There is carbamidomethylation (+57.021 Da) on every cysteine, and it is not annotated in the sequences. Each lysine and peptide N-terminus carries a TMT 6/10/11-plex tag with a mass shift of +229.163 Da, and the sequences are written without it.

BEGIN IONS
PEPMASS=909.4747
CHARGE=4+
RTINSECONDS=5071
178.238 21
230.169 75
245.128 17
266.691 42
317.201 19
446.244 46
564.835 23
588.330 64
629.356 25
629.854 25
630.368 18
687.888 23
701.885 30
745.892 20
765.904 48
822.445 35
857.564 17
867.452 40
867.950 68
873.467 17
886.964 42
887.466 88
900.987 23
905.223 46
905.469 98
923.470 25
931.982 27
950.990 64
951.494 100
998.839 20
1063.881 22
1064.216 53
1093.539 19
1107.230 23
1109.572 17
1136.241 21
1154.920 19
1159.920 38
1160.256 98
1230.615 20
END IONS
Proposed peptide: SEPVKEEGSELEQ[Deamidated]PFAQDTSSVGPDRK
Probability correct: 30%
Competing matches: SEPVKEEGSELEQPFAQ[Deamidated]DTSSVGPDRK - 30%; SEPVKEEGSELEQPFAQDTSSVGPDRK as its M+1 isotope - 25%
Neutral mass: 3633.870 Da
Fragment annotation (best match):
- y(2)²⁺, 266.691
- y(9)²⁺, 588.330
- y(14)²⁺, 867.452
- y(25)³⁺, 1063.881
- b(1), 317.201
- b(2), 446.244
- b(6)²⁺, 564.835
- b(7)²⁺, 629.356
- b(10)²⁺, 765.904
- b(11)²⁺, 822.445
- b(12)²⁺, 886.964
- b(13)²⁺, 951.494
- b(18)²⁺, 1230.615
- PF internal, 245.128
- intact tag, 230.169
- b(7)²⁺ iso1, 629.854
- y(14)²⁺ iso1, 867.950
- b(12)²⁺ iso1, 887.466
- y(25)³⁺ iso1, 1064.216

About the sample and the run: The specimen is from Felis catus. Conditions of this sample: material: kidney cortex. Peptides were produced with trypsin as the protease. Acquisition was done on Orbitrap Fusion Lumos.